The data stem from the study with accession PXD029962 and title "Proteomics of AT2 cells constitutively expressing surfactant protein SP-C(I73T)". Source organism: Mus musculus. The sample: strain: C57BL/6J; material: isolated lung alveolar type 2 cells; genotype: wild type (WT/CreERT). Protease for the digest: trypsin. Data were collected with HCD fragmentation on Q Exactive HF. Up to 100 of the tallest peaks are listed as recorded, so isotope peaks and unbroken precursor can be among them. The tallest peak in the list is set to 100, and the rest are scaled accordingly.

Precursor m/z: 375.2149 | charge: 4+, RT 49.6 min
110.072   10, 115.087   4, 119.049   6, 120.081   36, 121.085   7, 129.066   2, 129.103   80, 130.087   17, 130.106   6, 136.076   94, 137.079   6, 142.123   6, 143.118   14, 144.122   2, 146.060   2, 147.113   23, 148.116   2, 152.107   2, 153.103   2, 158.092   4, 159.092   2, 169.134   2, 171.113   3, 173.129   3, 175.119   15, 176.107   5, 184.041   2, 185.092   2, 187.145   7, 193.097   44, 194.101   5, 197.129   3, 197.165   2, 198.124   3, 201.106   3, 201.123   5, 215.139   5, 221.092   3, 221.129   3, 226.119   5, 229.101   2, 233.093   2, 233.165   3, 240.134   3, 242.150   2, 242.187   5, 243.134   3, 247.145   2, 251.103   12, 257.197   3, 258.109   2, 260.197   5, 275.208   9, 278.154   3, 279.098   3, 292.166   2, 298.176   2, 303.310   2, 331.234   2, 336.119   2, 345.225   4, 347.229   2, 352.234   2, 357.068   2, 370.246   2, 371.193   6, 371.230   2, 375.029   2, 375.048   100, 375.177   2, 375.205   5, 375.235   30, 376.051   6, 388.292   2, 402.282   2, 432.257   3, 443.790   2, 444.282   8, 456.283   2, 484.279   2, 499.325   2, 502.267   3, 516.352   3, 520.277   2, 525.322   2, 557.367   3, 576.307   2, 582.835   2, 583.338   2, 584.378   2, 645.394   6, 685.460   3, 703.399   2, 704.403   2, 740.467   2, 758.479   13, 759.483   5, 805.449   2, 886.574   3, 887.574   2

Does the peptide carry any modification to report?
Nope.

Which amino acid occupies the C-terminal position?
K (lysine).

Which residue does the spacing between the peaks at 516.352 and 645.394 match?
Measured gap 129.042 versus residue mass 129.043: a match to glutamate (E).

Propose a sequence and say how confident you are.
IGYDYKLEQIKK
Reliability: very high
Not ruled out: none found

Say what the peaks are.
129.103 is y1-H2O, 130.087 is y1-NH3, 130.106 is y1-H2O isotope, 136.076 is imm. Y, 137.079 is imm. Y isotope, 143.118 is a2, 144.122 is a2 isotope, 147.113 is y1, 148.116 is y1 isotope, 153.103 is b2-H2O, 171.113 is b2, 257.197 is y2-H2O, 275.208 is y2, 336.119 is int GYD, 370.246 is int QIK, 371.193 is int LEQ, 371.230 is y6-NH3++, 388.292 is y3, 443.790 is y7++, 484.279 is int LEQI, 499.325 is y4-NH3, 516.352 is y4, 520.277 is int DYKL, 525.322 is y8++, 582.835 is y9++, 583.338 is y9++ isotope, 645.394 is y5, 740.467 is y6-H2O, 758.479 is y6, 759.483 is y6 isotope, 886.574 is y7, 887.574 is y7 isotope
Apparently also in the isolation window: ITPQKLPSLK/3 at m/z 375.57, with 215.139 is b2, 260.197 is y2, 347.229 is y3, 444.282 is y4, 557.367 is y5, 685.460 is y6